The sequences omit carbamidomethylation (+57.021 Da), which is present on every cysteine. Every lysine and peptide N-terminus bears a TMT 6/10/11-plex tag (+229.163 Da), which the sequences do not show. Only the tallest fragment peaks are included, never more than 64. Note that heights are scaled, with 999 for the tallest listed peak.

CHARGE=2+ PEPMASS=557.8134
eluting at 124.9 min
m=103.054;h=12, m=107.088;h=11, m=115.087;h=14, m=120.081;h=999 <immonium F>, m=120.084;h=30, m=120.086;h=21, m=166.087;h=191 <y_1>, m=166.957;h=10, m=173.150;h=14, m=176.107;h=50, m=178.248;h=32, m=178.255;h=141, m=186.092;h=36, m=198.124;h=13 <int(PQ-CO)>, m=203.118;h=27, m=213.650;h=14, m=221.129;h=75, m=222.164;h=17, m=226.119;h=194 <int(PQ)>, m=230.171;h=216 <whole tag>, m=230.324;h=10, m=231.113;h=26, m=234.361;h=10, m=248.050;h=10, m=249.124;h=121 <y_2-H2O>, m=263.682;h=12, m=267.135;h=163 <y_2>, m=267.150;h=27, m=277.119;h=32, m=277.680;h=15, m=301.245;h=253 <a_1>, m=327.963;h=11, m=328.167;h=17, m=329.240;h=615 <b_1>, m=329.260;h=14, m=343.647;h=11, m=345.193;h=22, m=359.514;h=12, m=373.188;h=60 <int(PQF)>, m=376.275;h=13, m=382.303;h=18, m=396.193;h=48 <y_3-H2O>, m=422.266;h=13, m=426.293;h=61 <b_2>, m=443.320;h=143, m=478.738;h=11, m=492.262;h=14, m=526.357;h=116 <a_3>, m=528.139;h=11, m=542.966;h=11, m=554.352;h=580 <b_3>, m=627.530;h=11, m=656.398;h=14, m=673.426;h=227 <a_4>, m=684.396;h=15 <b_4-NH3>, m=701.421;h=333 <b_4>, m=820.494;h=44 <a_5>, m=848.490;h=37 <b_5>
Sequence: VPQFFTF
P(correct): 98%
Molecular formula: C54[13C]4H80N9[15N]O12
Theoretical neutral mass: 1113.6062 Da
Precursor error: +5.4 ppm
Backbone bonds with an ion: 6 of 6
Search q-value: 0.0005
Source protein: Putative ATP-dependent helicase (Dhaf_4009, B8FT03)
Protein positions: 242-248
Taxon: Desulfitobacterium hafniense
Observed mass: 1113.612 Da
Stretches of unproven order: none

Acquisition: The sample is from Desulfitobacterium hafniense DCB-2. The sample: strain: DCB-2; material: cells; extract: OFF-Gel peptide fraction; fraction: 04. Cleavage enzyme: trypsin. The spectra come from Orbitrap Fusion Lumos, and fragmentation was by HCD.